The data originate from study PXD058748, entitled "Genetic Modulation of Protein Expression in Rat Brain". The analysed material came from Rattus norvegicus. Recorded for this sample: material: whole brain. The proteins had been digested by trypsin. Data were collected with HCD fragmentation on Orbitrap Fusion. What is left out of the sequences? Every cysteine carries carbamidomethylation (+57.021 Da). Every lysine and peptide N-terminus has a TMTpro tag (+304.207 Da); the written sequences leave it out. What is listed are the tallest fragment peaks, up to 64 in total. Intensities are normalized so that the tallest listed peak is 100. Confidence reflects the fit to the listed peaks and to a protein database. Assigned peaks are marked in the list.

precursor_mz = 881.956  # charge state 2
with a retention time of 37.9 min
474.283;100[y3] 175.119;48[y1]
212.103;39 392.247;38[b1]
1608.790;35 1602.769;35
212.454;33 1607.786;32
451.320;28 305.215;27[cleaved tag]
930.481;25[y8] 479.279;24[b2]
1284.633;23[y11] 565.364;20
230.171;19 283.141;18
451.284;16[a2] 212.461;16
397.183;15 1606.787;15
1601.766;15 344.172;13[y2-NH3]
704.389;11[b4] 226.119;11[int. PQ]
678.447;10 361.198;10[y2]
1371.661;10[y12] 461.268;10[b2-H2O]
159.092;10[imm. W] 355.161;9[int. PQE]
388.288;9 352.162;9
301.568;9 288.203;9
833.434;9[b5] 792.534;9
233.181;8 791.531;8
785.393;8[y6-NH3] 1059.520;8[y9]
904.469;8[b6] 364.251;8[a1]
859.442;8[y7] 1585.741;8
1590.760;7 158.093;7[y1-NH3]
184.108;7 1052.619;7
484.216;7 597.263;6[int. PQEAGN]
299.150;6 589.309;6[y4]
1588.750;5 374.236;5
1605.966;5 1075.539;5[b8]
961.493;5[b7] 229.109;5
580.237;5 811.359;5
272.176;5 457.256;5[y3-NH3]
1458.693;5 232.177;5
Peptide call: SSPQEAGNVDIWR
Probability correct: 99%
Theoretical neutral mass: 1761.8971 Da | Bonds covered: 11 of 12 | Source protein: Cdc42 effector protein 2 (Cdc42ep2, Q5PQP4) | Location: 144-156 | Precursor neutral mass: 1761.897 Da